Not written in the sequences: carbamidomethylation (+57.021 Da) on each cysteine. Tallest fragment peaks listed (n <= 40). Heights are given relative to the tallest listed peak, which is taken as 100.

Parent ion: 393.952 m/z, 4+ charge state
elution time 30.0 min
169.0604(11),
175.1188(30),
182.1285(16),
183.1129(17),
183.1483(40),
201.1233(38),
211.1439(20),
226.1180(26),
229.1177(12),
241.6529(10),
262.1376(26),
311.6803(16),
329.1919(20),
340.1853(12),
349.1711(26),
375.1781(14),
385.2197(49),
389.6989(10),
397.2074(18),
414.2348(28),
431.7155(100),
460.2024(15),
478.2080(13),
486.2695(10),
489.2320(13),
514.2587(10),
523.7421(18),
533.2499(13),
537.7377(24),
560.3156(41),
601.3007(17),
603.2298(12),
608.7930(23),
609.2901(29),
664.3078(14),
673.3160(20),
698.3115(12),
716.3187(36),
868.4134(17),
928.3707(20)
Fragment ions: y2 +DK 262.1376 | y3 +S 349.1711 | y4 +E 478.2080 | y6++ +RD 375.1781 | y7++ +I 431.7155 | y8++ +D 489.2320 | y9++ +S[Dehydrated] 523.7421 | y11++ +GI 608.7930 | y12++ +E 673.3160 | b4 414.2348 | y4-H2O 460.2024 | y12-H2O++ 664.3078 | b2-NH3 211.1439 | b3-NH3 340.1853 | b4-NH3 397.2074 | parent-NH3++++ 389.6989 | IS[Dehydrated] internal 183.1129 | VE-CO internal 201.1233 | VE internal 229.1177 | DIR internal 385.2197 | IRDE internal 514.2587 | y11++ iso1 609.2901
Leading candidate: KVEGIS[Dehydrated]DIRDESDK, 80%; alternatively KVEGISD[Dehydrated]IRDESDK, 10%
The fragments leave the site open.
Protein's organism: Cupriavidus metallidurans

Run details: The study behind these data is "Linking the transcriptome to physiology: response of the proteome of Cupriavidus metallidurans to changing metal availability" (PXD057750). Organism(s): Cupriavidus metallidurans CH34. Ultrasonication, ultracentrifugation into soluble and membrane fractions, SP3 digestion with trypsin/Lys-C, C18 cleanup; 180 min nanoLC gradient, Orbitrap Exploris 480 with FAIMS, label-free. Conditions of this sample: medium: Tris-buffered mineral salt medium with sodium gluconate. Enzyme: trypsin. How were the spectra acquired? On Orbitrap Exploris 480, using HCD.